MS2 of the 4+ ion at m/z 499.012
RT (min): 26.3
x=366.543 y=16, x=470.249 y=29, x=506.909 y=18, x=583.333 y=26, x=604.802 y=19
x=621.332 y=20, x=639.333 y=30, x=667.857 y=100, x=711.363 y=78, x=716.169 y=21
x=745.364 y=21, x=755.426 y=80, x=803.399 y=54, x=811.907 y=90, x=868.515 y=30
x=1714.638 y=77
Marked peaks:
* 470.249 = y4
* 583.333 = y5
* 755.426 = y7
* 868.515 = y8
* 639.333 = y12++
* 667.857 = y13++
* 711.363 = y14++
* 811.907 = y16++
* 803.399 = y16-NH3++
Possible identities:
1) ITGVSNSGGSQHLATLTGHR - very likely, 90%
Mods: none | Formula: C82H137N29O29 | Calculated mass: 1992.0137 Da | Intensity explained: 73% | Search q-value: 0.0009 | Taxon: Arabidopsis thaliana | Order taken from the database: I1-V4, S5-N6, G9-H12, A14-T15, T17-R20

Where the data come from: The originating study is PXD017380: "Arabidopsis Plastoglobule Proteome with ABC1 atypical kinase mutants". The sample analysed here came from Arabidopsis thaliana. Experimental condition: strain: Col-0; time: 2.5 weeks growth; medium: soil, 16 hour photoperiod. Digest: trypsin. Which instrument? Q Exactive.